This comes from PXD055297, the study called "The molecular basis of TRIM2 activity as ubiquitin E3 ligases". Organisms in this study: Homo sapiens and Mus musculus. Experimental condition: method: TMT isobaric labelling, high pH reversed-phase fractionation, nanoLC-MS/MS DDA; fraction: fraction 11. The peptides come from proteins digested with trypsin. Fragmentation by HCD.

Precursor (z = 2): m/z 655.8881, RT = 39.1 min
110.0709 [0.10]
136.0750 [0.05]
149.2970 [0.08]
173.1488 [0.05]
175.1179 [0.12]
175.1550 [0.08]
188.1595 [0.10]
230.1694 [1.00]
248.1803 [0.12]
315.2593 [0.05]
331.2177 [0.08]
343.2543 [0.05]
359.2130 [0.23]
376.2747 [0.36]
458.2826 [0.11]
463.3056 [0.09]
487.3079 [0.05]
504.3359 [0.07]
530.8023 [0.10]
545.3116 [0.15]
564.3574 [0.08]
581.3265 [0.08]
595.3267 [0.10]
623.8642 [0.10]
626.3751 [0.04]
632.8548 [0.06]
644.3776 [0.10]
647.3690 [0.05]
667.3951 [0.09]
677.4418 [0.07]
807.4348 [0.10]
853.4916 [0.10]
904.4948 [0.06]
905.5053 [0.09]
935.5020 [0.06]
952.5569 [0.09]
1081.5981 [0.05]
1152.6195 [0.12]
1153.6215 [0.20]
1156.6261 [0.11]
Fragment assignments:
376.2747  y1
504.3359  y2
667.3951  y3
853.4916  y5
952.5569  y6
359.2130  b1
458.2826  b2
545.3116  b3
644.3776  b4
807.4348  b5
935.5020  b6
487.3079  y2-NH3
626.3751  b4-H2O
331.2177  a1
647.3690  p-NH3(2+)
136.0750  Imm-Y
230.1694  tag ion
Likeliest peptide: [TMT6plex]-EVSVYQK[TMT6plex]
How sure: 99%
Chemical formula: C54[13C]8H101N11[15N]2O17
Calculated mass: 1309.7647 Da
Explained intensity: 57%
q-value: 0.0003
Protein match: 480-kDa ankyrinG (Ank3, W6PPR4)
Protein positions: 2347-2353
Residues whose order the peaks leave open: none